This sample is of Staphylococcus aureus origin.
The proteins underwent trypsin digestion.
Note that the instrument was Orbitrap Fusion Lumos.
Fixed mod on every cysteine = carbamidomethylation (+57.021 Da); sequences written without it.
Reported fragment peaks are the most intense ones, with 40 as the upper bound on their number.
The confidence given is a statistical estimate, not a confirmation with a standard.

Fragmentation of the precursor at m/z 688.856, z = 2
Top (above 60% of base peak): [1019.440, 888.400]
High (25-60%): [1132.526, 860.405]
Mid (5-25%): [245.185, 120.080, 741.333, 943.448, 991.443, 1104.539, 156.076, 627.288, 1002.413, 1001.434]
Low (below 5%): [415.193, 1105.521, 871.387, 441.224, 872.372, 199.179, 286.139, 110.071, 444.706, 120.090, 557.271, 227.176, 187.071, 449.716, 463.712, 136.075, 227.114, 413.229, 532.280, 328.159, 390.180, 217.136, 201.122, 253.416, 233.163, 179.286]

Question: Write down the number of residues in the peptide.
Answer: It contains 12 residues.

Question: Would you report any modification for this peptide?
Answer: Modifications to report: none.

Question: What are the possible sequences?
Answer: FGVHGENFMILL
Confidence: 0.99

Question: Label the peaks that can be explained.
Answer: 245.185 [y2] | 441.224 [b4] | 627.288 [b6] | 741.333 [b7] | 888.400 [b8] | 444.706 [b8^2+] | 1019.440 [b9] | 1132.526 [b10] | 227.176 [y2-H2O] | 1001.434 [b9-H2O] | 1002.413 [b9-NH3] | 413.229 [a4] | 860.405 [a8] | 991.443 [a9] | 187.071 [int GE] | 110.071 [H immonium] | 120.080 [F immonium]

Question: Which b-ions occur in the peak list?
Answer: b4, b6, b7, b8, b9 and b10.